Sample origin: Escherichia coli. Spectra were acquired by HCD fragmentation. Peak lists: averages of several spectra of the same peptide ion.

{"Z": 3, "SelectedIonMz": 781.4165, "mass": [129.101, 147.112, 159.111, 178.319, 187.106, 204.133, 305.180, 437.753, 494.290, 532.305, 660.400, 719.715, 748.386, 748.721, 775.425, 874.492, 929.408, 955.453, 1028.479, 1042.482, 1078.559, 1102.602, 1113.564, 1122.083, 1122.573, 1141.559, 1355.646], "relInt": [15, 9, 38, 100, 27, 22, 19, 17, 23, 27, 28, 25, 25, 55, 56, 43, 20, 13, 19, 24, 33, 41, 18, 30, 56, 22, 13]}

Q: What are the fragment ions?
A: 129.101: y1-H2O, 147.112: y1, 159.111: a2, 187.106: b2, 204.133: y2, 305.180: y3, 437.753: y8^2, 494.290: y9^2, 532.305: y5, 660.400: y6, 748.386: y21^3, 748.721: y21^3 13C, 775.425: y7, 874.492: y8, 1028.479: b10, 1078.559: y20^2, 1102.602: y10, 1113.564: y21-NH3^2, 1122.083: y21^2, 1122.573: y21^2 13C, 1141.559: b11, 1355.646: b13

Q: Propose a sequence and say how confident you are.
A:
  VSGGTDNHLFLVDLVDKNLTGK, probability 0.99